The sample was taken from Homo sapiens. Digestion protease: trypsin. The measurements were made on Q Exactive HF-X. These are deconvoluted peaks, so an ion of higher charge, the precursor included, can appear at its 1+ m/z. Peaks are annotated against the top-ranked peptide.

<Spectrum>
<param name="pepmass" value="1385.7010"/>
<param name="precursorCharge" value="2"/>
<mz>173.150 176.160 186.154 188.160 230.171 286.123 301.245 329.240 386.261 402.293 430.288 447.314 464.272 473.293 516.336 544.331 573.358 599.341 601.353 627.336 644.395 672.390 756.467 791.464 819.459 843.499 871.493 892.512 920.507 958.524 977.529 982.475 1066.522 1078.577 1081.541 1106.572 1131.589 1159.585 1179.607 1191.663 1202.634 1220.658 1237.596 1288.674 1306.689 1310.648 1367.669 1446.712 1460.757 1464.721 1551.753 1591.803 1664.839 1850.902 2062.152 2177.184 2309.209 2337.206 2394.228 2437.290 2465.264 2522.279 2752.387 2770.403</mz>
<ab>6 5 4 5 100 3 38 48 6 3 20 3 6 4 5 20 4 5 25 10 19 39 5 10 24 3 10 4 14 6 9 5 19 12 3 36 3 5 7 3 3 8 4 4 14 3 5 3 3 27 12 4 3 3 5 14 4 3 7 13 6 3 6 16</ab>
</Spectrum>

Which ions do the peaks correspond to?
y7 (1066.522) | y8 +I (1179.607) | y9 +M (1310.648) | y10 +G (1367.669) | y11 +P (1464.721) | y12 +S (1551.753) | y13 +I (1664.839) | y15 +GE (1850.902) | b1 +(tmt)-V (329.240) | b2 +T (430.288) | b3 +N (544.331) | b4 +G (601.353) | b5 +A (672.390) | b6 +F (819.459) | b7 +T (920.507) | b8 +G (977.529) | b9 +E (1106.572) | b11 +IS (1306.689) | b13 +PG (1460.757) | b14 +M (1591.803) | b16 +IK(tmt) (2062.152) | b17 +D (2177.184) | b18 +C(cam) (2337.206) | b19 +G (2394.228) | b20 +A (2465.264) | y11-H2O (1446.712) | b10-NH3 (1202.634) | b11-H2O (1288.674) | a1 (301.245) | a2 (402.293) | a3 (516.336) | a4 (573.358) | a5 (644.395) | a6 (791.464) | a7 (892.512) | a9 (1078.577) | a18 (2309.209) | prec (2770.403) | internal-PGM (286.123) | internal-K(tmt)D (473.293) | internal-PGMIK(tmt) (756.467) | internal-PGMIK(tmt)D (871.493) | cleaved tag (230.171)

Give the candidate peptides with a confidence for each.
(tmt)-VTNGAFTGEISPGMIK(tmt)DC(cam)GATW, very strong

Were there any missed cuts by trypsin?
Missed cleavage count: 1; located after K16.

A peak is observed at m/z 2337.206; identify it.
You are looking at b18 at m/z 2337.206, which corresponds to the first 18 residues (VTNGAFTGEISPGMIKDC), charge 1+.

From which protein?
Triosephosphate isomerase (TPI1, P60174), residues 70 to 91.

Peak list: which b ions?
b1, b2, b3, b4, b5, b6, b7, b8, b9, b11, b13, b14, b16, b17, b18, b19 and b20.